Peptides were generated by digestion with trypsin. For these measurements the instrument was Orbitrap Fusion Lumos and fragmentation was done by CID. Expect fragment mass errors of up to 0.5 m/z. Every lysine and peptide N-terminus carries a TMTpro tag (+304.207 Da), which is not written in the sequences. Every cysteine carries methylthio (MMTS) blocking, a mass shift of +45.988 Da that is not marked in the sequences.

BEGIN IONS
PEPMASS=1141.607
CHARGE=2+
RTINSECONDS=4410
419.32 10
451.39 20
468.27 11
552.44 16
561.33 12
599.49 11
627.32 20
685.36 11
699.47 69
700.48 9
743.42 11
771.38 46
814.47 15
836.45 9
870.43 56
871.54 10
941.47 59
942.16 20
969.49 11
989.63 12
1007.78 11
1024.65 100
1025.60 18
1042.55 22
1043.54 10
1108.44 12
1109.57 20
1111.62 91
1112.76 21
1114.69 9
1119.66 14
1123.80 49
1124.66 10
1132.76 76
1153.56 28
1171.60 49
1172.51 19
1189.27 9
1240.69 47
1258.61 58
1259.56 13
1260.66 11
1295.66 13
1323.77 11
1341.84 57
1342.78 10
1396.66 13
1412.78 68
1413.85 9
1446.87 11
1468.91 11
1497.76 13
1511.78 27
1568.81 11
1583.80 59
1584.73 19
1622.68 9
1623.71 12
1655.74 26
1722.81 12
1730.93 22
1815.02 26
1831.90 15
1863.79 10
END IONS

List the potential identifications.
YSSEVATESPLDFTK
Conf.: 99%

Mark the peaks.
451.39 y1
468.27 b1
552.44 y2
699.47 y3
700.48 y3 13C
743.42 a4
771.38 b4
814.47 y4
870.43 b5
871.54 b5 13C
941.47 b6
1024.65 y6
1025.60 y6 13C
1042.55 b7
1043.54 b7 13C
1111.62 y7
1112.76 y7 13C
1132.76 precursor-H2O^2
1153.56 b8-H2O
1171.60 b8
1172.51 b8 13C
1240.69 y8
1258.61 b9
1259.56 b9 13C
1323.77 y9-H2O
1341.84 y9
1342.78 y9 13C
1412.78 y10
1413.85 y10 13C
1468.91 b11
1511.78 y11
1583.80 b12
1584.73 b12 13C
1730.93 b13
1815.02 y14
1831.90 b14

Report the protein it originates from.
Nucleolar complex protein 3 homolog (NOC3L, Q8WTT2), residues 779 to 793.

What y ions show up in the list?
y1, y2, y3, y4, y6, y7, y8, y9, y10, y11 and y14.